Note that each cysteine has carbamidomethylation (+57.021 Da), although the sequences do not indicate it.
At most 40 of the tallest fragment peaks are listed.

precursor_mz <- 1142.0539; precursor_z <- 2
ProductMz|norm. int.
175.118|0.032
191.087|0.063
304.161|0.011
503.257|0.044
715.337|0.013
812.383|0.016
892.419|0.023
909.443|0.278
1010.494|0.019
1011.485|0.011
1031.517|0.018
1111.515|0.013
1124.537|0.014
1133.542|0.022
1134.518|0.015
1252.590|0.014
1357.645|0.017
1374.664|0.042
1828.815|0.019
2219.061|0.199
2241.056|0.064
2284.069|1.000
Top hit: LKVDGGQFADNQTPPPDEQAR
Confidence: strong, 90%
Also possible: nothing close
PTMs: none; Precursor mass error: +0.2 ppm; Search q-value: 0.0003; Source protein: Uncharacterized protein (SRIMR7_12485, A0ABY3YZ32); Location: 45-65; Organism: Streptomyces rimosus; Order taken from the database: L1-D10, N11-Q12, P16-D17, E18-A20
Peak assignments: 175.118 (y1) | 503.257 (y4) | 715.337 (y6) | 812.383 (y7) | 892.419 (y8-NH3) | 909.443 (y8) | 1010.494 (y9) | 1031.517 (b10) | 1133.542 (p-NH3 2+) | 1252.590 (y11) | 1357.645 (b13-NH3) | 1374.664 (b13)

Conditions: Taxonomy: Streptomyces rimosus subsp. rimosus. Sample details: material: cells. Proteolytic enzyme: trypsin. Data acquired on Q Exactive HF. Processing: isotope clusters collapsed and converted to charge 1; other peaks left as measured.